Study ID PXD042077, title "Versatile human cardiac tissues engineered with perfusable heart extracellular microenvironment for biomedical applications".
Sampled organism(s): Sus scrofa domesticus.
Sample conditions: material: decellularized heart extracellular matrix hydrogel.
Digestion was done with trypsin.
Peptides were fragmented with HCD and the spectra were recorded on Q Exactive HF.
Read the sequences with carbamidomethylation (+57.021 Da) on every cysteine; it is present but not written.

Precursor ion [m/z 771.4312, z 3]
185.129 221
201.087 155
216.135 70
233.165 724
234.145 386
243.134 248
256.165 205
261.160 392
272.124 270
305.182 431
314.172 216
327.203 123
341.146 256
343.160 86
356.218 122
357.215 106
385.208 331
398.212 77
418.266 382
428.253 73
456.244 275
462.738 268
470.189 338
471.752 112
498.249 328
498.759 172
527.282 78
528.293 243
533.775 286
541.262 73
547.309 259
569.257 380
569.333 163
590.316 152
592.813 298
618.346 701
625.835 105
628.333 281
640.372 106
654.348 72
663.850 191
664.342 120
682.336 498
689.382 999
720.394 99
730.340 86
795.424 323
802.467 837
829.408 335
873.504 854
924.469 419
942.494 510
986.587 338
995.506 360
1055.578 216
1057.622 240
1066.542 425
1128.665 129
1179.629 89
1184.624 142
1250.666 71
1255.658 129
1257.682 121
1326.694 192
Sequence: IFPDQEVLLEAALALAAEIASK
Conf.: near certain
PTMs: none | Intensity explained: 68% | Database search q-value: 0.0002 | Neutral mass: 2311.272 Da | Order taken from the database: I1-F2, P3-E6, S21-K22
Assignments:
ion	m/z
int AL	185.13
int EA	201.09
y2-H2O	216.14
a2	233.17
y2	234.15
int LE	243.13
int AAL	256.17
b2	261.16
int EAA	272.12
y3	305.18
int LEA	314.17
int AALA	327.20
int PDQ	341.15
int LLE	356.22
int LEAA	385.21
y4	418.27
y9-H2O++	428.25
int PDQE	470.19
y5	547.31
int PDQEV	569.26
y6	618.35
int PDQEVL	682.34
y7	689.38
b6	730.34
y8	802.47
b7	829.41
y9	873.50
b8	942.49
y10	986.59
b9	1055.58
y11	1057.62
y12	1128.67
b10	1184.62
b11	1255.66
b12	1326.69